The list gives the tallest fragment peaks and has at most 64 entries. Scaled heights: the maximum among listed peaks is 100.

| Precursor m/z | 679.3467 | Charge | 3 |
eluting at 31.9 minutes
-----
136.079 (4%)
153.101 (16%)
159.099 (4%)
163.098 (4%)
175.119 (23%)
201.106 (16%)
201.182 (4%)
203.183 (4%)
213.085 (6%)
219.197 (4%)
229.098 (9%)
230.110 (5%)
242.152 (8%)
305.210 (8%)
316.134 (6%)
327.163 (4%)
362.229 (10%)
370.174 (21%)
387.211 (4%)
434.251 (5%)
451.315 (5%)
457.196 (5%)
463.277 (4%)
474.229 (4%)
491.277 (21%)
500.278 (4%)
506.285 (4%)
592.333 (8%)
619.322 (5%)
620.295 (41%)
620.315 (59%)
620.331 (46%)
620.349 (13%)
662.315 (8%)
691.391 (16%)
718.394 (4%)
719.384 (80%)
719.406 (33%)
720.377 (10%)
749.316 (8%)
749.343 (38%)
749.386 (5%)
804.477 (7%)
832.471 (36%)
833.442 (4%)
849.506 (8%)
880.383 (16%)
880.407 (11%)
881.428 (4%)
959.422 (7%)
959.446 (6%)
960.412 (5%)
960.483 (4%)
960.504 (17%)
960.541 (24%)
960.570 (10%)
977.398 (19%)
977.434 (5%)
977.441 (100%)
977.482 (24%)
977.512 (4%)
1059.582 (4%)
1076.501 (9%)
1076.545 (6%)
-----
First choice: [iTRAQ8plex]-GEEVLQVPMSSTSPDR (confidence 99%)
Modifications: an iTRAQ 8-plex tag on the N-terminus
Molecular formula: C78[13C]7H142N23[15N]O31S
Monoisotopic mass: 2035.0199 Da
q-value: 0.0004
Protein: Ig-like domain-containing protein (A1BG, A0ABI8APP3)
Observed mass: 2035.018 Da
Order taken from the database: S11-T12, S13-D15
Fragment ions: 175.119 [y1]; 474.229 [y4]; 662.315 [y6]; 749.343 [y7]; 880.383 [y8]; 977.434 [y9]; 1076.501 [y10]; 362.229 [b1]; 491.277 [b2]; 620.315 [b3]; 719.384 [b4]; 832.471 [b5]; 960.541 [b6]; 1059.582 [b7]; 370.174 [y3-NH3]; 457.196 [y4-NH3]; 959.422 [y9-H2O]; 960.412 [y9-NH3]; 463.277 [a2]; 592.333 [a3]; 691.391 [a4]; 804.477 [a5]; 201.106 [int PM-CO]; 213.085 [int PD]; 229.098 [int PM]; 242.152 [int LQ]; 316.134 [int PMS]; 305.210 [intact tag]

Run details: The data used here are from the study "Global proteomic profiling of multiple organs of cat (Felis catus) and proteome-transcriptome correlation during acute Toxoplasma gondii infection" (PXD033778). The sample was obtained from Felis catus. Sample details: time: 7 days post-infection. The protease used was trypsin. Acquired on TripleTOF 5600.